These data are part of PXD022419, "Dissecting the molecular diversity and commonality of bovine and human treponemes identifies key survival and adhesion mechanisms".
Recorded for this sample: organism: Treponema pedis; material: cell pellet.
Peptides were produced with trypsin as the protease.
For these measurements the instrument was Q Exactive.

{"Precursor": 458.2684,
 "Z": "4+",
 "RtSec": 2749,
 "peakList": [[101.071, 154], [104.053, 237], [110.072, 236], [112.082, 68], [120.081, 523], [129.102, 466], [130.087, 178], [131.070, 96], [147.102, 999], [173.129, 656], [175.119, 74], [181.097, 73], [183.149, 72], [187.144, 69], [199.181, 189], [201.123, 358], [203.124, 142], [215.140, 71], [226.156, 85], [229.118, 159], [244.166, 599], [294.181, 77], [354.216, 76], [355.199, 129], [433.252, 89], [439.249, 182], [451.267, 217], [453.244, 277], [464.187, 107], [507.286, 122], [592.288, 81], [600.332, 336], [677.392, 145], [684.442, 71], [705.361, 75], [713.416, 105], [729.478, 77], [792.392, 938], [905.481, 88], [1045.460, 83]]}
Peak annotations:
101.071 → immonium Q
110.072 → immonium H
129.102 → y1-H2O
130.087 → y1-NH3
173.129 → a2
201.123 → b2
226.156 → y2-H2O
229.118 → DI internal
244.166 → y2
355.199 → y3-NH3
453.244 → b9²⁺
464.187 → PHGGD internal
600.332 → y5
713.416 → y6
792.392 → b8
905.481 → b9
First choice: TVKPHGGDIVLLDIQPK 0.90
Modified residues: none
Molecular formula: C83H140N22O24
Calculated mass: 1829.0411 Da
Precursor mass error: +1.9 ppm
Backbone bonds with an ion: 6 of 16
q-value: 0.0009
Order not fixed by the main ion series: T1-V2, K3-D8, V10-L11, D13-Q15, P16-K17